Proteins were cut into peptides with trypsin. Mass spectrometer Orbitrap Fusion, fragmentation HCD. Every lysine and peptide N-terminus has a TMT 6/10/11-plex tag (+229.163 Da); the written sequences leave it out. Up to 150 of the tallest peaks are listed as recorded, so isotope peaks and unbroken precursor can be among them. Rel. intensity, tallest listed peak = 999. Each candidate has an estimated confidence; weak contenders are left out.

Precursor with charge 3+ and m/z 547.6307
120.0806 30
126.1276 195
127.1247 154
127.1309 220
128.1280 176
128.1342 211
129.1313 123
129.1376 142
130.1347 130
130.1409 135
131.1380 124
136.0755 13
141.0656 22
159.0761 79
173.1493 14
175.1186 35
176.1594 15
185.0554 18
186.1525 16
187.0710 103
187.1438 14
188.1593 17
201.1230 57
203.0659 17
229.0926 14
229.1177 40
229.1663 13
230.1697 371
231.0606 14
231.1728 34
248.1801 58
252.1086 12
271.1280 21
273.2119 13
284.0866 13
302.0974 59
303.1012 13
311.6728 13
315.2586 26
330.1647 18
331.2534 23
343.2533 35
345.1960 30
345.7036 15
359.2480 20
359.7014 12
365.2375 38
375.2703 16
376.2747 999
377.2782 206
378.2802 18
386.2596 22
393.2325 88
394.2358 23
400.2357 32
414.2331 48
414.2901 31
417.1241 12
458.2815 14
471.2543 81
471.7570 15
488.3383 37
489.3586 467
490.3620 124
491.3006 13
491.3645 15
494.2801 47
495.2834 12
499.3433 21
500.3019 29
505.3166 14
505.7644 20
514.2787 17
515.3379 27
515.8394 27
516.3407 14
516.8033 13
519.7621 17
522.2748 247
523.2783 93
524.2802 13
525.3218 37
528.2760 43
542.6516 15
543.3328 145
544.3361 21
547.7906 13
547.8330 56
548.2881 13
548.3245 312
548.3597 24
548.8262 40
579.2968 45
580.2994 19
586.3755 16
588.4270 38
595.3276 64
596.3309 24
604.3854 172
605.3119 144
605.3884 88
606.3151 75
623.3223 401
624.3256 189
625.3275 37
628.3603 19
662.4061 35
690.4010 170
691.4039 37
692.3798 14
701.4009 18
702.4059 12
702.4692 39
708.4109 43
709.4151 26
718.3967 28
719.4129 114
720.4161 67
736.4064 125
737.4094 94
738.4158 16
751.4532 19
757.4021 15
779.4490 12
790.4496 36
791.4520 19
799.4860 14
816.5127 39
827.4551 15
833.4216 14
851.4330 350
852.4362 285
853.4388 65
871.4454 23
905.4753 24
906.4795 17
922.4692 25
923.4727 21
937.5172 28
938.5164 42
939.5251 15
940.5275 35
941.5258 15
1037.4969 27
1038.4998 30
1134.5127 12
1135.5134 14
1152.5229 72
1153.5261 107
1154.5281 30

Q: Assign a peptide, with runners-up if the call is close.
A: YETLDADDIK
Confidence: high

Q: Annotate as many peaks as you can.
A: 376.27 y1, 489.36 y2, 604.39 y3, 719.41 y4, 790.45 y5, 905.48 y6, 393.23 b1, 522.27 b2, 623.32 b3, 736.41 b4, 851.43 b5, 922.47 b6, 1037.50 b7, 1152.52 b8, 359.25 y1-NH3, 586.38 y3-H2O, 701.40 y4-H2O, 605.31 b3-H2O, 718.40 b4-H2O, 833.42 b5-H2O, 1134.51 b8-H2O, 365.24 a1, 494.28 a2, 595.33 a3, 708.41 a4, 159.08 internal DA-CO, 187.07 internal DA, 201.12 internal LD-CO, 203.07 internal DD-CO, 229.12 internal LD, 231.06 internal DD, 302.10 internal DAD, 330.16 internal TLD, 417.12 internal DADD, 136.08 imm. Y, 230.17 cleaved tag, 126.13 reporter, 127.12 reporter, 127.13 reporter, 128.13 reporter, 128.13 reporter, 129.13 reporter, 129.14 reporter, 130.13 reporter, 130.14 reporter, 131.14 reporter, 231.17 cleaved tag M+1, 303.10 internal DAD M+1, 377.28 y1 M+1, 378.28 y1 M+2, 394.24 b1 M+1, 490.36 y2 M+1, 491.36 y2 M+2, 495.28 a2 M+1, 523.28 b2 M+1, 524.28 b2 M+2, 596.33 a3 M+1, 605.39 y3 M+1, 606.32 b3-H2O M+1, 624.33 b3 M+1, 625.33 b3 M+2, 702.41 y4-H2O M+1, 709.42 a4 M+1, 720.42 y4 M+1, 737.41 b4 M+1, 738.42 b4 M+2, 791.45 y5 M+1, 852.44 b5 M+1, 853.44 b5 M+2, 906.48 y6 M+1, 923.47 b6 M+1, 1038.50 b7 M+1, 1135.51 b8-H2O M+1

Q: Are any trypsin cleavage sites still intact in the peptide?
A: No, none.

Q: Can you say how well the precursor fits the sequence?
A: The m/z should be 547.6310 in theory, so the error is -0.5 ppm.